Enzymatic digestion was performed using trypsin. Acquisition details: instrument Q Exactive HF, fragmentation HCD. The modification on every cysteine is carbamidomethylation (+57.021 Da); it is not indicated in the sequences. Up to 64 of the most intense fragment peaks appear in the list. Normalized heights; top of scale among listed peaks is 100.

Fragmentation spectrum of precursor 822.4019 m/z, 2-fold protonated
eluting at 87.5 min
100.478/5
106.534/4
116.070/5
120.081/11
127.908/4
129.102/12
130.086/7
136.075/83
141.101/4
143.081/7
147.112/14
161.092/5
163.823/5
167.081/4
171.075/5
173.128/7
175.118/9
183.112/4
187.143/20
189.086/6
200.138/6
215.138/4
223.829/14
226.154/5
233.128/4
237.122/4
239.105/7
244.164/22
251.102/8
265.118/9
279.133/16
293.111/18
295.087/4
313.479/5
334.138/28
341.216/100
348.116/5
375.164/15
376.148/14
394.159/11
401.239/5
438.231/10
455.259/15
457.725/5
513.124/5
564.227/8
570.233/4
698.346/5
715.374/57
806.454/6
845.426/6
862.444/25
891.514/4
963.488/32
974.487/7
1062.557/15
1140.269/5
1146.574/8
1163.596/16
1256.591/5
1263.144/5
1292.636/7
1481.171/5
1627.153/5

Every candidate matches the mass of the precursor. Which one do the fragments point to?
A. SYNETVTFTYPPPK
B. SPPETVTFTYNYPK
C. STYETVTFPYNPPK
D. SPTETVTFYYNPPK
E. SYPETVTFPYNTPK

Chosen: C (STYETVTFPYNPPK). The b and y ions that match come to 4 for A, 2 for B, 11 for C, 4 for D and 3 for E.

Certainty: 0.99
Marked peaks: 147.112 y1 +K | 244.164 y2 +P | 341.216 y3 +P | 455.259 y4 +N | 715.374 y6 +PY | 862.444 y7 +F | 963.488 y8 +T | 1062.557 y9 +V | 1163.596 y10 +T | 1292.636 y11 +E | 189.086 b2 +ST | 129.102 y1-H2O | 130.086 y1-NH3 | 226.154 y2-H2O | 438.231 y4-NH3 | 698.346 y6-NH3 | 1146.574 y10-NH3 | 171.075 b2-H2O | 334.138 b3-H2O | 564.227 b5-H2O | 161.092 a2 | 237.122 internal TY-CO | 265.118 internal TY | 293.111 internal YE | 375.164 internal PYN | 376.148 internal TYE-H2O | 394.159 internal TYE | 120.081 imm. F | 136.075 imm. Y